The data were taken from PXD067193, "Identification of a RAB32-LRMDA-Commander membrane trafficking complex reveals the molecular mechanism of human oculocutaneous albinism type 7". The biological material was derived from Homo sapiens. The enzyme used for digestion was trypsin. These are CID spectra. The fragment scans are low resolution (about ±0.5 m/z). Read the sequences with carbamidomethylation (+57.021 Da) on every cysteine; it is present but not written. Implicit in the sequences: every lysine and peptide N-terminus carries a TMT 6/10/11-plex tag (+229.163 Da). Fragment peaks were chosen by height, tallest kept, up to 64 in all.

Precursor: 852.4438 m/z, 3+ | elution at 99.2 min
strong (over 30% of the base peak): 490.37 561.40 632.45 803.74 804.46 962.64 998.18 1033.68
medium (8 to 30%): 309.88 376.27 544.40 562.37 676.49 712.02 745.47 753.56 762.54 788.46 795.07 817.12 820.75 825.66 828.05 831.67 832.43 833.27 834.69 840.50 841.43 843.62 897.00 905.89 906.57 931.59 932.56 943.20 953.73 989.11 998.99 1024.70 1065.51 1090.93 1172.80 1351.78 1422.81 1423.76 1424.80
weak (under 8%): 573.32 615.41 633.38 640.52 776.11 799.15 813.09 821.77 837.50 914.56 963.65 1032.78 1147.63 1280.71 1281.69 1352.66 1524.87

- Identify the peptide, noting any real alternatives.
  GPNAAYDFSQAATTGELAANK
Estimated probability: 99%

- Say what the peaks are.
  376.27 (y1 +K), 490.37 (y2 +N), 561.40 (y3 +A), 632.45 (y4 +A), 745.47 (y5 +L), 931.59 (y7 +GE), 1032.78 (y8 +T), 640.52 (b5), 1065.51 (b8 +YDF), 1280.71 (b10 +SQ), 1351.78 (b11 +A), 676.49 (b11^2), 1422.81 (b12 +A), 712.02 (b12^2), 762.54 (b13^2 +T), 813.09 (b14^2 +T), 905.89 (b16^2 +GE), 962.64 (b17^2 +L), 998.18 (b18^2 +A), 1033.68 (b19^2 +A), 1090.93 (b20^2 +N), 544.40 (y3-NH3), 615.41 (y4-NH3), 914.56 (y7-NH3), 753.56 (b13-H2O^2), 832.43 (b15-H2O^2), 897.00 (b16-H2O^2), 953.73 (b17-H2O^2), 989.11 (b18-H2O^2), 1024.70 (b19-H2O^2), 562.37 (y3 13C), 633.38 (y4 13C), 932.56 (y7 13C), 1281.69 (b10 13C), 1352.66 (b11 13C), 1423.76 (b12 13C)

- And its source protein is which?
  Melanoma-associated antigen D1 (MAGED1, Q9Y5V3), residues 121 to 141.

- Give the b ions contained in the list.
  b5, b8, b10, b11, b12, b13, b14, b16, b17, b18, b19 and b20.

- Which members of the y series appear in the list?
  y1, y2, y3, y4, y5, y7 and y8.

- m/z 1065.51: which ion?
  Peak m/z 1065.51 -> b8: the first 8 residues (GPNAAYDF), charge 1+.